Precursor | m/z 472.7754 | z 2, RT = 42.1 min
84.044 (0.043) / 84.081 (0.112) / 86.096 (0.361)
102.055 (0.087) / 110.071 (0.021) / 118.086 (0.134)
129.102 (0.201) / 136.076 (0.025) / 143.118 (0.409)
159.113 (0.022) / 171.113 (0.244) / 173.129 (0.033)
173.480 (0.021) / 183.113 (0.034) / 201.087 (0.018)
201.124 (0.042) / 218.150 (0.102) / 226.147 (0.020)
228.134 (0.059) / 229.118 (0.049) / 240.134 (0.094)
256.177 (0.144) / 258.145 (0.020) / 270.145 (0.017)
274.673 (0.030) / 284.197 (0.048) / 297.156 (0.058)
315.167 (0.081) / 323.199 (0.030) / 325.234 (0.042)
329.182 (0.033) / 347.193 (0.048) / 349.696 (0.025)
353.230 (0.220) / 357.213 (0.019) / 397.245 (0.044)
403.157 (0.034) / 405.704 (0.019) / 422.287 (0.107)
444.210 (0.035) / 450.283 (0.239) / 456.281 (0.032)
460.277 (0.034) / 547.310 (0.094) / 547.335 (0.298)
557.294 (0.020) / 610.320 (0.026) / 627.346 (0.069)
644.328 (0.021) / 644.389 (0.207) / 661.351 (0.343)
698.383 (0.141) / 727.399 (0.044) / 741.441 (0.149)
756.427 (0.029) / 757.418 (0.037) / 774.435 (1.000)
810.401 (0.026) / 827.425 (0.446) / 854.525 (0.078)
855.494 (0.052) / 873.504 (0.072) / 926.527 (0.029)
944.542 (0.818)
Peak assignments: imm E-H2O = 84.04, imm K-NH3 = 84.08, imm L/I = 86.10, imm E = 102.06, a2 = 143.12, b2 = 171.11, y2-NH3 = 201.12, y2 = 218.15, internal-IN = 228.13, internal-EK-H2O = 240.13, internal-EK = 258.15, b3 = 284.20, internal-INS-H2O = 297.16, internal-INS = 315.17, y3-H2O = 329.18, y3 = 347.19, internal-NSLE = 444.21, y4 = 460.28, y5 = 547.31, y6-NH3 = 644.33, y6 = 661.35, b7 = 727.40, y7-H2O = 756.43, y7 = 774.44, b8 = 855.49, y8 = 873.50, prec = 944.54
Candidate: AVINSLEKA [high]
Precursor neutral mass: 943.536 Da | Order taken from the database: none
Probably mixed in: RVPPPPPIA [z=2] - b2 = 256.18, b3 = 353.23, y4 = 397.25, b4 = 450.28, b5 = 547.34, b6 = 644.39, b7 = 741.44, b8 = 854.53

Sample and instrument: Taxon: Homo sapiens. The sample: run type: fraction series; strain: SK-N-MC expressing HLA-A*02:01; material: cells; health: Ewing sarcoma; treatment: untreated; extract: HLA class I peptides (bb7.2 immunoprecipitation); fraction: 6. The samples were not digested with a protease. Acquired on Orbitrap Fusion.